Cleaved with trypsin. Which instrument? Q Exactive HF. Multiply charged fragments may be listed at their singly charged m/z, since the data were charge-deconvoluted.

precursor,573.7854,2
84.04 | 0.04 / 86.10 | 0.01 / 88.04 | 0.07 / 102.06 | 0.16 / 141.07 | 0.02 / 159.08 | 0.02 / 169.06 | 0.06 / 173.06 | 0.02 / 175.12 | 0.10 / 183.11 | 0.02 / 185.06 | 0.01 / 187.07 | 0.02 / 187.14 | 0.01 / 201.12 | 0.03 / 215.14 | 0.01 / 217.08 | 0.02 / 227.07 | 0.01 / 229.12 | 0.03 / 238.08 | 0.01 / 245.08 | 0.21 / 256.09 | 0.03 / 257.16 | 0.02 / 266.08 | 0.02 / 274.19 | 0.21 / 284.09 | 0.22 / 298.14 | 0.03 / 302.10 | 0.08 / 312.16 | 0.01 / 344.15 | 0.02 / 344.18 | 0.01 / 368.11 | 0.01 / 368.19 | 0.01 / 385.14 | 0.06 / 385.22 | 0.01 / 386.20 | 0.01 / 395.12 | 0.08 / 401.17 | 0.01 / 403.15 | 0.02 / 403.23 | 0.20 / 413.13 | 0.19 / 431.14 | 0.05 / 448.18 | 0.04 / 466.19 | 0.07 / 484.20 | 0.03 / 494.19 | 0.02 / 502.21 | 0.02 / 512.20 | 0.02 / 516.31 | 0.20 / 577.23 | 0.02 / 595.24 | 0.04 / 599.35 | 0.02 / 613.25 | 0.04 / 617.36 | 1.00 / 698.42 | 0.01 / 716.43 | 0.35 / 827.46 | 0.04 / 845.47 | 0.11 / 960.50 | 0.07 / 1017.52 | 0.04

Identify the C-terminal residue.
Arginine, written R.

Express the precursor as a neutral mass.
By the relation M = (m/z − 1.00728) × 2, M is 1145.556 Da.

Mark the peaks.
175.12 [y1 +R], 274.19 [y2 +V], 403.23 [y3 +E], 516.31 [y4 +I], 617.36 [y5 +T], 716.43 [y6 +V], 845.47 [y7 +E], 960.50 [y8 +D], 1017.52 [y9 +G], 187.07 [b2 +EG], 302.10 [b3 +D], 431.14 [b4 +E], 257.16 [y2-NH3], 385.22 [y3-H2O], 386.20 [y3-NH3], 599.35 [y5-H2O], 698.42 [y6-H2O], 827.46 [y7-H2O], 169.06 [b2-H2O], 284.09 [b3-H2O], 413.13 [b4-H2O], 512.20 [b5-H2O], 613.25 [b6-H2O], 102.06 [a1], 159.08 [a2], 403.15 [a4], 173.06 [internal GD], 183.11 [internal VT-H2O], 187.14 [internal TI-CO], 201.12 [internal VT], 215.14 [internal TI], 217.08 [internal DE-CO], 227.07 [internal DE-H2O], 229.12 [internal EV], 245.08 [internal DE], 344.15 [internal DEV], 344.18 [internal TIE], 401.17 [internal GDEV], 84.04 [immonium E-H2O], 86.10 [immonium L/I], 88.04 [immonium D]

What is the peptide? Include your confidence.
EGDEVTIEVR (very high)